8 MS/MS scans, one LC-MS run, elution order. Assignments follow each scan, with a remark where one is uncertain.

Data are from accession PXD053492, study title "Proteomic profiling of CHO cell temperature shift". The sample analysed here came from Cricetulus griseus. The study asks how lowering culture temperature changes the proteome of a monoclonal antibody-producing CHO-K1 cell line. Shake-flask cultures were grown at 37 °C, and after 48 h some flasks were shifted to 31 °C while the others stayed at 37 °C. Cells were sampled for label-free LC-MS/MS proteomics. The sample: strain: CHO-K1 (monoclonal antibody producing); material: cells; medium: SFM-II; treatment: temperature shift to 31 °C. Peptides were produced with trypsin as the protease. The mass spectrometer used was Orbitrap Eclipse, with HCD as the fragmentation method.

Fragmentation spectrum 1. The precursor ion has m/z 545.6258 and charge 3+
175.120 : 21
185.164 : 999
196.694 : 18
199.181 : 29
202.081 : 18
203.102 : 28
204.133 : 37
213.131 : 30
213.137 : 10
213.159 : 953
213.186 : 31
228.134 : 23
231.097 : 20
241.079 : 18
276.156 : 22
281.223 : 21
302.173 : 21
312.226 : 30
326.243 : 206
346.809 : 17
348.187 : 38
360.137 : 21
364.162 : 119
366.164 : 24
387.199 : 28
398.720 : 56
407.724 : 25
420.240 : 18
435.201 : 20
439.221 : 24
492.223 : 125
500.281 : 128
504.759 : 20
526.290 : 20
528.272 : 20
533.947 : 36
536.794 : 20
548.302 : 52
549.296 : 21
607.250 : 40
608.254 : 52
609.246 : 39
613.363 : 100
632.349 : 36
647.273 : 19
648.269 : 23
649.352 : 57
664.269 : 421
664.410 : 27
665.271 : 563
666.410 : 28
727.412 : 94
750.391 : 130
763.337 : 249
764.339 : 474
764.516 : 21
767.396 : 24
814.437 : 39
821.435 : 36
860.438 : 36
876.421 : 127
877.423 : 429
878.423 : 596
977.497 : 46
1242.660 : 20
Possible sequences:
1) RETLLNSATTSLNSK (prob. 90%)
Molecular formula: C67H119N21O26; Monoisotopic mass: 1633.8635 Da; Precursor error: -4.9 ppm; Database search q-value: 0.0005; Residues the ladder does not order: R1-T3, S11-L12, N13-K15
Assignments: y(3) = 348.187, y(5) = 548.302, y(6) = 649.352, y(7) = 750.391, y(8) = 821.435, b(3) = 387.199, b(4) = 500.281, b(5) = 613.363, b(6) = 727.412, b(7) = 814.437, b(7)^2+ = 407.724, b(7)-H2O^2+ = 398.720

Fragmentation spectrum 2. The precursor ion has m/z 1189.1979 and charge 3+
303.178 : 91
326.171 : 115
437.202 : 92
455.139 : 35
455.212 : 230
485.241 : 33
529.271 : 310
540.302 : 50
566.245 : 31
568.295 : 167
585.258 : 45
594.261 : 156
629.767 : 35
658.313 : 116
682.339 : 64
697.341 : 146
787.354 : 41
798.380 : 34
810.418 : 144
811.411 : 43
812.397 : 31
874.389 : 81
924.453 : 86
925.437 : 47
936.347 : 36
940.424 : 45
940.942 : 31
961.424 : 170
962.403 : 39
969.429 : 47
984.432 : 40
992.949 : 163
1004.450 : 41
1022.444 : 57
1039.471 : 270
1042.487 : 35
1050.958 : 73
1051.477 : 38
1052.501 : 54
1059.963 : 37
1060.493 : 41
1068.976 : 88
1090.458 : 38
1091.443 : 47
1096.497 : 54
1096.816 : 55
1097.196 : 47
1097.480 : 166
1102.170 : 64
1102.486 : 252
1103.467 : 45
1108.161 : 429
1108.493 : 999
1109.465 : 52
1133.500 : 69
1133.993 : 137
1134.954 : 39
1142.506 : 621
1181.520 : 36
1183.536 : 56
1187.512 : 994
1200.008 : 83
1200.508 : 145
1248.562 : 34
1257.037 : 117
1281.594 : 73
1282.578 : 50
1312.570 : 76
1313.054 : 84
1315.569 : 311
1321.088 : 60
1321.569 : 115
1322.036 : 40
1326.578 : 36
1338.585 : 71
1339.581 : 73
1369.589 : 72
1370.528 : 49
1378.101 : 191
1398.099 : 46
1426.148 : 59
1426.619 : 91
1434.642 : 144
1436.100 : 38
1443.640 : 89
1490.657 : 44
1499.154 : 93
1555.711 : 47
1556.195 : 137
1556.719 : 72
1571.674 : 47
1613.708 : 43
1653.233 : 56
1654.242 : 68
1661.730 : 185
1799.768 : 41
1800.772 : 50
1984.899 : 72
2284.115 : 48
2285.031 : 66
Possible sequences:
1) LEPDLELNQNDPSDGKNNQQGAPESSEEPEQR picked at isotope +1 (prob. 99%)
Molecular formula: C144H226N44O62; Monoisotopic mass: 3563.5884 Da; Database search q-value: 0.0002; Residues the ladder does not order: L1-E2, P3-D4, P12-D14, G15-K16, G21-A22, P29-E30, Q31-R32
Assignments: y(2) = 303.178, y(4) = 529.271, y(5) = 658.313, y(6) = 787.354, y(7) = 874.389, y(8) = 961.424, y(9) = 1090.458, y(10) = 1187.512, y(10)^2+ = 594.261, y(12) = 1315.569, y(13) = 1443.640, y(14) = 1571.674, y(16) = 1799.768, y(18) = 1984.899, y(18)^2+ = 992.949, y(21)^2+ = 1142.506, y(22)^2+ = 1200.008, y(23)^2+ = 1257.037, y(24)^2+ = 1321.088, y(25)^2+ = 1378.101, y(26)^2+ = 1434.642, y(27)^2+ = 1499.154, y(28)^2+ = 1555.711, y(30)^2+ = 1661.730, y(30)^3+ = 1108.161, b(4) = 455.212, b(5) = 568.295, b(6) = 697.341, b(7) = 810.418, b(8) = 924.453, b(11) = 1281.594, b(17)^2+ = 940.424, y(10)-H2O^2+ = 585.258, y(13)-NH3 = 1426.619, y(18)-NH3^2+ = 984.432, y(21)-H2O^2+ = 1133.500, y(21)-NH3^2+ = 1133.993, y(24)-NH3^2+ = 1312.570, y(25)-NH3^2+ = 1369.589, y(27)-NH3^2+ = 1490.657, y(30)-NH3^2+ = 1653.233, b(4)-H2O = 437.202, a(5) = 540.302, int. PDL = 326.171, int. PDLELN = 682.339, y(30)^3+ isotope = 1108.493, y(22)^2+ isotope = 1200.508, y(16) isotope = 1800.772

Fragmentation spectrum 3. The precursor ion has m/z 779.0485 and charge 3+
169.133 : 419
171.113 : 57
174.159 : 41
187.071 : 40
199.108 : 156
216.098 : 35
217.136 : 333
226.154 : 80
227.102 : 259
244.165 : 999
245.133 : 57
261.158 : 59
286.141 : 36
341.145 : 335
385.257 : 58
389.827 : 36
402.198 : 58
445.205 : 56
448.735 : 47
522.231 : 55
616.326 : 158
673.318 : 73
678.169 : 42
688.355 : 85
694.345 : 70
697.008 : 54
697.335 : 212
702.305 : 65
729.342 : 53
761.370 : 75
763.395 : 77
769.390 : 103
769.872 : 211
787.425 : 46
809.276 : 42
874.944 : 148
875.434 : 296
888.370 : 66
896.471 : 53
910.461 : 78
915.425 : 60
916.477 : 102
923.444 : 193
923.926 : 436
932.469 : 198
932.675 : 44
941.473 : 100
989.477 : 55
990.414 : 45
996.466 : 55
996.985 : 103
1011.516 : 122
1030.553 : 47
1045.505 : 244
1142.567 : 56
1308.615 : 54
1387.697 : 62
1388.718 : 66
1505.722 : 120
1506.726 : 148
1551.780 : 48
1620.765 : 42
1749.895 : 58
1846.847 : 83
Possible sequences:
1) LMPENPTYGETAIEVSNKDPK picked at isotope +2 (prob. 80%)
2) LMPEN[Deamidated]PTYGETAIEVSNKDPK picked at isotope +1 (prob. 10%)
Assignments (first sequence): y(2) = 244.165, y(6) = 688.355, y(7) = 787.425, y(8) = 916.477, y(13) = 1387.697, y(13)^2+ = 694.345, y(16)^2+ = 874.944, y(18)^2+ = 996.466, y(19)^3+ = 697.008, b(2) = 245.133, b(17) = 1846.847, b(19)^2+ = 1045.505, y(2)-H2O = 226.154, y(17)-NH3^2+ = 923.444, a(2) = 217.136, int. PEN = 341.145, int. SNKD = 445.205, int. PENPTY = 702.305

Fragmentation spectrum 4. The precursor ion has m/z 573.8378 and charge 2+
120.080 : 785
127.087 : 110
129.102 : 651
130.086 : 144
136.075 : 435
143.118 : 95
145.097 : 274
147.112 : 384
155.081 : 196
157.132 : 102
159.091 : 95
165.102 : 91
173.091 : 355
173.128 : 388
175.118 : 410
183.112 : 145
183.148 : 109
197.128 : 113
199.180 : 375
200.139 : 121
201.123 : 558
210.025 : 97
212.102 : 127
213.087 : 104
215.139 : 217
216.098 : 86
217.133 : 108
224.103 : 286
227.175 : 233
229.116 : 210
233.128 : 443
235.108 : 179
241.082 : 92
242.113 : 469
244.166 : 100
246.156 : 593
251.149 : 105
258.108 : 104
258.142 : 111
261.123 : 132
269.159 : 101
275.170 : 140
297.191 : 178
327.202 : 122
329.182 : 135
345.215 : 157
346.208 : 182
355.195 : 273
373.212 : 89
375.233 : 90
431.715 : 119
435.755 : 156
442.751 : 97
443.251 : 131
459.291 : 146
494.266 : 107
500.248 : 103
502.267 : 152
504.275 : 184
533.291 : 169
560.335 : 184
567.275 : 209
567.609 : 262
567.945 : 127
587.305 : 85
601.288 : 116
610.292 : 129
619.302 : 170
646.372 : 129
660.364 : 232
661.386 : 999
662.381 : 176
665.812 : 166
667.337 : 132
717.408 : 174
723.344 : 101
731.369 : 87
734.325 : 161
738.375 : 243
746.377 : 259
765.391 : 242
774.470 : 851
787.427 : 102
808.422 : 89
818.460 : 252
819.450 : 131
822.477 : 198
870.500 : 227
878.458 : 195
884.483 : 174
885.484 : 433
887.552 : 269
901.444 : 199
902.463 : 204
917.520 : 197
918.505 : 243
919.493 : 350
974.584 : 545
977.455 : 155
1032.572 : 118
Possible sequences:
1) ATSLITTLAQK (prob. 99%)
Molecular formula: C50H91N13O17; Monoisotopic mass: 1145.6656 Da; Precursor error: -4.0 ppm; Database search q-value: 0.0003; Residues the ladder does not order: A1-T2
Assignments: y(1) = 147.112, y(2) = 275.170, y(3) = 346.208, y(4) = 459.291, y(5) = 560.335, y(6) = 661.386, y(7) = 774.470, y(8) = 887.552, y(9) = 974.584, b(2) = 173.091, y(1)-H2O = 129.102, y(1)-NH3 = 130.086, y(2)-NH3 = 258.142, y(3)-NH3 = 329.182, b(2)-H2O = 155.081, b(3)-H2O = 242.113, b(4)-H2O = 355.195, a(2) = 145.097

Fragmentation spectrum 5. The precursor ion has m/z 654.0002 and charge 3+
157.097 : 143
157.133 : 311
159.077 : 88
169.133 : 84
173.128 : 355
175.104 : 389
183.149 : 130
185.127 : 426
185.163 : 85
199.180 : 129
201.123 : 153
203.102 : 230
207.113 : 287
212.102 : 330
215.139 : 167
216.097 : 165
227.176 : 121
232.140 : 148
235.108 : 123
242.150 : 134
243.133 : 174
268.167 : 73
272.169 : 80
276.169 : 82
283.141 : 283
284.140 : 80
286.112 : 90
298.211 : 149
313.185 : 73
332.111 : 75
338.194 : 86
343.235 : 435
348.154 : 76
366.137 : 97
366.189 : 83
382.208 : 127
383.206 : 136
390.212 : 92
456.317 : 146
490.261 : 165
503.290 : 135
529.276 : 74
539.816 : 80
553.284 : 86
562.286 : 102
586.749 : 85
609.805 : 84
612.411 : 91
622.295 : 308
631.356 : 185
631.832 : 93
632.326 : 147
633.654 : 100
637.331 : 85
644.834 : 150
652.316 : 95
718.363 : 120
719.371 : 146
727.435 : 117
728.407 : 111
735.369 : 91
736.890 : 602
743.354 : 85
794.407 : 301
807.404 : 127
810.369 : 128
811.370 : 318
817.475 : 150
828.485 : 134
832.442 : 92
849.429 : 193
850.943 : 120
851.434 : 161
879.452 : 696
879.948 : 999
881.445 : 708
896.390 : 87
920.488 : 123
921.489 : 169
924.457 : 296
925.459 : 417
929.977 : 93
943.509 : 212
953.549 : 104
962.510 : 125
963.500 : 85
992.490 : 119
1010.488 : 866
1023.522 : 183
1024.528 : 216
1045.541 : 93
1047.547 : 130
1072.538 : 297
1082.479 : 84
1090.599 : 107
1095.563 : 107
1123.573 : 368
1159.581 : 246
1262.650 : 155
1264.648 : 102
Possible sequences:
1) TTGGGNPIGDKLNIMTAGSR (prob. 99%)
Molecular formula: C80H138N26O29S; Monoisotopic mass: 1958.9844 Da; Precursor error: -2.9 ppm; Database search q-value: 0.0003; Residues the ladder does not order: G4-N6, P7-I8, G9-D10, M15-T16, A17-R20
Assignments: y(4) = 390.212, y(6) = 622.295, y(7) = 735.369, y(8) = 849.429, y(9) = 962.510, y(10) = 1090.599, y(12) = 1262.650, y(12)^2+ = 631.832, y(14)^2+ = 736.890, y(17)^2+ = 850.943, y(18)^2+ = 879.452, y(19)^2+ = 929.977, b(2) = 203.102, y(7)-NH3 = 718.363, a(2) = 175.104, y(18)^2+ isotope = 879.948

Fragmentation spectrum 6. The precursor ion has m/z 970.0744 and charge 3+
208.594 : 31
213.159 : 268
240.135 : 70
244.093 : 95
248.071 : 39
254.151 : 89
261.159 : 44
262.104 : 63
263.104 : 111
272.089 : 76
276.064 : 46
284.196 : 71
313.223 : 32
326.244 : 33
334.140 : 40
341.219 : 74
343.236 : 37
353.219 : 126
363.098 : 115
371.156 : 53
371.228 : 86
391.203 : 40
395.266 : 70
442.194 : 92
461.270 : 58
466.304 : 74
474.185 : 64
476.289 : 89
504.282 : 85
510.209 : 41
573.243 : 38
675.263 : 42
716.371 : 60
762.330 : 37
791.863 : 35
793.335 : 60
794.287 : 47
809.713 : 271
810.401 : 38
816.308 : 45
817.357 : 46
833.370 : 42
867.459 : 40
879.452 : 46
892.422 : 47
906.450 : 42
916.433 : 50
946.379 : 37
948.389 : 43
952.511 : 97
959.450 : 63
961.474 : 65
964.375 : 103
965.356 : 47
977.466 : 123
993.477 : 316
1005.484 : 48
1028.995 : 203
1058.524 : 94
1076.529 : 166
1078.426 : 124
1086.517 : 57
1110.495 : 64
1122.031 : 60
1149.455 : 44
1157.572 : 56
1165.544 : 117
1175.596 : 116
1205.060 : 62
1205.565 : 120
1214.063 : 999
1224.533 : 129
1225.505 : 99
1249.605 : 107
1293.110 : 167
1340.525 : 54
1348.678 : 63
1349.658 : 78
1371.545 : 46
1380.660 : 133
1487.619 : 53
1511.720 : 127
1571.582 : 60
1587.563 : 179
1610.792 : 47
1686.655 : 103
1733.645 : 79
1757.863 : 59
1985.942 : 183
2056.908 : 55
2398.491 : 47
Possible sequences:
1) GILGYTEDQVVSC[Carbamidomethyl]DFNSDSHSSTFDAG (prob. 90%)
Molecular formula: C122H178N32O49S; Monoisotopic mass: 2907.2141 Da; Precursor error: -4.4 ppm; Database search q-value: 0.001; Residues the ladder does not order: G1-L3, T6-Q9, S12-D14, F15-F24, D25-G27
Assignments: y(3) = 262.104, y(13) = 1371.545, y(16) = 1733.645, b(3) = 284.196, b(4) = 341.219, b(5) = 504.282, b(9) = 977.466, b(10) = 1076.529, b(11) = 1175.596, y(3)-H2O = 244.093, b(9)-H2O = 959.450, b(10)-H2O = 1058.524, a(4) = 313.223, a(5) = 476.289

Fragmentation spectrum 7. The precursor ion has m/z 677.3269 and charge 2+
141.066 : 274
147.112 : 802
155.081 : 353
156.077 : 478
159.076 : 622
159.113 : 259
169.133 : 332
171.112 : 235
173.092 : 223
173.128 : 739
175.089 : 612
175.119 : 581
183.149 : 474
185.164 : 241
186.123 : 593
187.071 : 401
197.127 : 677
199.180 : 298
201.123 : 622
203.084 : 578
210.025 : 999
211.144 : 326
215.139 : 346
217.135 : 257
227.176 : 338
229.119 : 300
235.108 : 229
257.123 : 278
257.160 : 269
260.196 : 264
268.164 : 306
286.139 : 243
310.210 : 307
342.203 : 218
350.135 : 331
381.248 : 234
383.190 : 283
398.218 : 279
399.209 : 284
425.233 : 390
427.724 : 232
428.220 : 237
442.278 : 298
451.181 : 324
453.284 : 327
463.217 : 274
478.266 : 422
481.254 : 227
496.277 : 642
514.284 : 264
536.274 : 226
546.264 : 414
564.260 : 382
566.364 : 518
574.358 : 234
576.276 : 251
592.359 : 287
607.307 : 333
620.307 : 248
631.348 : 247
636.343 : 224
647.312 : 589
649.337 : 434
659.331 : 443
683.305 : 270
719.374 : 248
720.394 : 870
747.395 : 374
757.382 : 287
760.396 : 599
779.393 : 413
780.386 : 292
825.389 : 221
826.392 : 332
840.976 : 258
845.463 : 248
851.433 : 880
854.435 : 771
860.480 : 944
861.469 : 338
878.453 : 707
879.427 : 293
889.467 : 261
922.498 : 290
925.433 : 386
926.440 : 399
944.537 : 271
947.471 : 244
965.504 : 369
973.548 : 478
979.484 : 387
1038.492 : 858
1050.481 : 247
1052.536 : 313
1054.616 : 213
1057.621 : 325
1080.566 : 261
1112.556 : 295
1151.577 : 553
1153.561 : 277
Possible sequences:
1) AMLGDFVNMVEK (prob. 65%)
Assignments: y(1) = 147.112, y(5) = 620.307, y(6) = 719.374, y(9) = 1038.492, y(10) = 1151.577, b(2) = 203.084, a(2) = 175.089

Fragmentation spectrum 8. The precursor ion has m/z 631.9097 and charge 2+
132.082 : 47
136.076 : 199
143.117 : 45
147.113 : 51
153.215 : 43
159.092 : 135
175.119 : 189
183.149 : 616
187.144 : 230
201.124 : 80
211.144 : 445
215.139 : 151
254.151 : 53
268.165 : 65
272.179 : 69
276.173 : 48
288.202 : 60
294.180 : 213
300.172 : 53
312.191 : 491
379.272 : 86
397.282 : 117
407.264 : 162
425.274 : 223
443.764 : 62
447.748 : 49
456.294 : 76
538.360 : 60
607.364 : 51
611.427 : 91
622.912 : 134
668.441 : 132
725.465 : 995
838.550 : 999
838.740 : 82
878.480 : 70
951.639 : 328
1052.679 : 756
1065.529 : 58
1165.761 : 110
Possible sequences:
1) PLTILGGPLLLR (prob. 99%)
Molecular formula: C60H107N15O14; Monoisotopic mass: 1261.8122 Da; Precursor error: -5.8 ppm; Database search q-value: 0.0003; Residues the ladder does not order: P8-L10
Assignments: y(1) = 175.119, y(2) = 288.202, y(5) = 611.427, y(6) = 668.441, y(7) = 725.465, y(8) = 838.550, y(9) = 951.639, y(10) = 1052.679, y(11) = 1165.761, b(2) = 211.144, b(3) = 312.191, b(4) = 425.274, b(5) = 538.360, b(3)-H2O = 294.180, b(4)-H2O = 407.264, a(2) = 183.149, a(4) = 397.282, precursor-H2O^2+ = 622.912, int. LT-CO = 187.144, int. LT = 215.139, int. GPL = 268.165